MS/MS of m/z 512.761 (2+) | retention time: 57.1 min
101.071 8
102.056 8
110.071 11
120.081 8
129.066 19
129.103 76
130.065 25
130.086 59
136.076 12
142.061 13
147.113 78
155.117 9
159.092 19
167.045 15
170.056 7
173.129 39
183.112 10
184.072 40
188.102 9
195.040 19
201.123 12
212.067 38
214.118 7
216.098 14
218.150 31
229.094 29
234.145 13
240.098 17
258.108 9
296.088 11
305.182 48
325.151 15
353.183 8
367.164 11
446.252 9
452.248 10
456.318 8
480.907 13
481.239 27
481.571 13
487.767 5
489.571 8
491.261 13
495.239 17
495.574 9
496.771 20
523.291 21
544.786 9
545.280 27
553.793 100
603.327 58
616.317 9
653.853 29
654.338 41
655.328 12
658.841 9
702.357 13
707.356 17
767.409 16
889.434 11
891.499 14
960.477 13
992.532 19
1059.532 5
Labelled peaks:
147.113	y1 +K
234.145	y2 +S
305.182	y3 +A
452.248	y4 +F
523.291	y5 +A
654.338	y6 +M
767.409	y7 +I
258.108	b2 +EQ
129.103	y1-H2O
130.086	y1-NH3
240.098	b2-H2O
353.183	b3-H2O
102.056	a1
101.071	immonium Q
120.081	immonium F
First choice: EQIMAFASK
ID confidence: very high
Not ruled out: none
Mods: none
Protein match: Ubiquinone biosynthesis monooxygenase COQ6, mitochondrial (Coq6, Q8R1S0)
Residues: 468-476
Protein's organism: Mus musculus

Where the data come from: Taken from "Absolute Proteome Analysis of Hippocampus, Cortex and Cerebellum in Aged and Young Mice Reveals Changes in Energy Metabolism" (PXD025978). Organism(s): Mus musculus. Sample conditions: strain: C57BL/10J; extract: SDS lysate, MED FASP LysC and trypsin digest. Proteins were cut into peptides with trypsin. For these measurements the instrument was Q Exactive HF and fragmentation was done by HCD.